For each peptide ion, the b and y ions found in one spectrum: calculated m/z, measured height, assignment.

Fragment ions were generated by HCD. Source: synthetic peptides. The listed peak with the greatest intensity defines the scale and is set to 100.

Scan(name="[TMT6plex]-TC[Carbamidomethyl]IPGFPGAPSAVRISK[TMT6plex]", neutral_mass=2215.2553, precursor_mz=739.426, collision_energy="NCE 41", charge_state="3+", mz_values=[331.218, 366.750, 376.276, 451.803, 463.308, 491.249, 543.845, 579.364, 604.333, 607.875, 656.401, 701.385, 729.935, 758.407, 806.972, 820.943, 863.514, 877.485, 905.475, 1059.549, 1086.683, 1130.587, 1157.720, 1214.742, 1311.795, 1612.937], intensity_values=[29, 2, 15, 2, 18, 100, 10, 4, 53, 4, 47, 2, 8, 30, 53, 2, 2, 14, 20, 3, 14, 3, 5, 4, 19, 7], label=["b1", "y4++", "y1", "y6++", "y2", "b2", "y8++", "y9++", "b3", "y10++", "y11++", "b4", "y12++", "b5", "y14++", "b14++", "y15++", "b15++", "b6", "b8", "y8", "b9", "y9", "y10", "y11", "y14"])

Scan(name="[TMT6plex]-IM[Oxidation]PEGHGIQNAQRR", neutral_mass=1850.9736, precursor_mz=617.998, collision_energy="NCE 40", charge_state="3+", mz_values=[175.119, 265.662, 322.683, 343.254, 386.712, 443.254, 455.736, 471.765, 484.247, 490.290, 530.316, 540.294, 540.789, 568.805, 644.359, 681.853, 716.385, 772.417, 773.406, 942.523], intensity_values=[100, 3, 3, 40, 6, 9, 10, 10, 17, 15, 5, 16, 8, 51, 5, 44, 10, 9, 19, 13], label=["y1", "y4++", "y5++", "b1", "y6++", "y7++", "b6++", "y8++", "b7++", "b2", "y4", "y9++", "b8++", "y10++", "y5", "y12++", "b4", "y6", "b5", "y8"])

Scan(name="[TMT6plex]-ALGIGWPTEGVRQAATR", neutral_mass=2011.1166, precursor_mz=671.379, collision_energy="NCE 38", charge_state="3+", mz_values=[175.119, 276.167, 301.207, 347.204, 351.704, 401.238, 414.291, 418.241, 429.749, 471.313, 494.270, 544.794, 546.299, 584.397, 593.320, 641.418, 686.360, 702.401, 714.871, 733.919, 771.413, 797.949, 799.924, 827.498, 833.467, 856.466, 858.490, 868.986, 919.510, 1154.641, 1185.633], intensity_values=[58, 5, 46, 5, 2, 1, 23, 8, 74, 37, 6, 1, 15, 28, 21, 100, 10, 3, 19, 6, 6, 2, 28, 37, 5, 25, 6, 6, 16, 4, 4], label=["y1", "y2", "b1", "y3", "y6++", "y7++", "b2", "y4", "y8++", "b3", "y9++", "y10++", "y5", "b4", "y11++", "b5", "y12++", "y6", "y13++", "b12++", "y14++", "b13++", "y15++", "b6", "b14++", "y16++", "y8", "b15++", "b16++", "b9", "y11"])

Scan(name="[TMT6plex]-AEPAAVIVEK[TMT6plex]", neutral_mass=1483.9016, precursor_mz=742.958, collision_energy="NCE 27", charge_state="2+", mz_values=[301.207, 376.276, 430.250, 505.318, 527.303, 598.340, 604.387, 669.377, 717.471, 768.445, 816.539, 881.529, 887.576, 980.598, 1055.666, 1109.640, 1184.709], intensity_values=[21, 33, 100, 17, 4, 12, 22, 17, 24, 20, 11, 15, 7, 9, 62, 13, 8], label=["b1", "y1", "b2", "y2", "b3", "b4", "y3", "b5", "y4", "b6", "y5", "b7", "y6", "b8", "y8", "b9", "y9"])

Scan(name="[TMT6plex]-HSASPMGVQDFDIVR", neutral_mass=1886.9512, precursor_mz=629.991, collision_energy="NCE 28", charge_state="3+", mz_values=[175.119, 263.153, 274.187, 306.669, 355.195, 367.229, 387.271, 420.715, 446.730, 449.226, 454.261, 496.264, 498.760, 502.298, 525.298, 562.790, 590.295, 612.330, 620.303, 638.821, 649.367, 682.337, 751.351, 764.394, 840.424, 892.452, 897.445, 991.521, 996.513, 1048.542, 1179.583, 1276.635], intensity_values=[9, 3, 8, 20, 18, 4, 14, 19, 12, 100, 3, 2, 20, 13, 18, 7, 2, 76, 11, 33, 28, 7, 4, 56, 18, 69, 33, 10, 15, 35, 8, 3], label=["y1", "b3++", "y2", "b4++", "b5++", "b1", "y3", "b6++", "y7++", "b7++", "b2", "y8++", "b8++", "y4", "b3", "b9++", "y10++", "b4", "b10++", "y11++", "y5", "y12++", "b12++", "y6", "b6", "y7", "b7", "y8", "b8", "y9", "y10", "y11"])

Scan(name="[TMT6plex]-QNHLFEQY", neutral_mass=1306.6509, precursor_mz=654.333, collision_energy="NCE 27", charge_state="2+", mz_values=[182.081, 310.140, 358.229, 361.711, 435.245, 439.182, 472.272, 499.766, 563.796, 586.251, 609.331, 722.415, 836.394, 869.483, 998.526, 1126.584], intensity_values=[12, 19, 6, 70, 42, 4, 21, 87, 70, 5, 100, 86, 2, 46, 45, 3], label=["y1", "y2", "b1", "b4++", "b5++", "y3", "b2", "b6++", "b7++", "y4", "b3", "b4", "y6", "b5", "b6", "b7"])

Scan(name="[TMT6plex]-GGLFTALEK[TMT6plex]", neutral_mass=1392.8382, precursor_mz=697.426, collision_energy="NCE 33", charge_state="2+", mz_values=[287.192, 344.213, 376.276, 457.297, 505.318, 604.366, 618.402, 689.440, 705.413, 776.450, 790.487, 889.534, 937.556, 1018.577, 1050.640, 1107.661], intensity_values=[20, 25, 100, 72, 51, 64, 52, 66, 59, 63, 65, 54, 69, 71, 11, 20], label=["b1", "b2", "y1", "b3", "y2", "b4", "y3", "y4", "b5", "b6", "y5", "b7", "y6", "b8", "y7", "y8"])

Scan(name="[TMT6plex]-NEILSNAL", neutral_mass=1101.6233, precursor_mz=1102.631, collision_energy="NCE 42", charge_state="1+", mz_values=[344.213, 473.256, 586.340, 699.424, 786.456], intensity_values=[40, 100, 21, 6, 2], label=["b1", "b2", "b3", "b4", "b5"])

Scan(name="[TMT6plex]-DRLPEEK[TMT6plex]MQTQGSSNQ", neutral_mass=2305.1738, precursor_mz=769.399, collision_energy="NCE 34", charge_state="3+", mz_values=[147.076, 251.153, 261.119, 345.197, 348.151, 420.742, 485.264, 501.298, 663.893, 729.413, 793.442, 840.478, 843.966, 907.995, 936.506, 969.520, 980.022, 1023.538, 1080.560], intensity_values=[58, 25, 23, 100, 6, 17, 17, 8, 14, 18, 29, 7, 13, 27, 20, 12, 16, 9, 15], label=["y1", "b2++", "y2", "b1", "y3", "b5++", "b6++", "b2", "b7++", "b8++", "b9++", "b5", "b10++", "b11++", "b12++", "b6", "b13++", "b14++", "b15++"])

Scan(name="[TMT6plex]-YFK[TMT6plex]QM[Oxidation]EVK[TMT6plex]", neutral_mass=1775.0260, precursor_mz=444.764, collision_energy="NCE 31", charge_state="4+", mz_values=[238.176, 376.276, 449.284, 475.344, 513.313, 540.302, 604.387, 618.873, 651.352, 751.422], intensity_values=[1, 100, 93, 50, 42, 9, 35, 4, 8, 6], label=["y2++", "y1", "b3++", "y2", "b4++", "b2", "y3", "y6++", "b6++", "y4"])

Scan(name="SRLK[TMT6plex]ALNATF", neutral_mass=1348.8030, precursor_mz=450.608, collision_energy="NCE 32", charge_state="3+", mz_values=[166.086, 244.140, 267.134, 357.745, 393.263, 449.805, 506.827, 542.345, 592.869, 1012.646], intensity_values=[38, 1, 9, 4, 9, 17, 100, 47, 16, 2], label=["y1", "b2", "y2", "b4++", "b5++", "b6++", "b7++", "b8++", "b9++", "b7"])

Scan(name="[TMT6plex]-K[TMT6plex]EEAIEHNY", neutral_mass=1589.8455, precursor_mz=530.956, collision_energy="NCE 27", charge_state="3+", mz_values=[182.081, 296.124, 358.739, 423.260, 433.183, 458.779, 515.321, 579.842, 648.372, 705.393, 916.550, 1029.635, 1158.677], intensity_values=[4, 18, 2, 8, 6, 8, 17, 100, 48, 2, 2, 2, 8], label=["y1", "y2", "b2++", "b3++", "y3", "b4++", "b5++", "b6++", "b7++", "b8++", "b4", "b5", "b6"])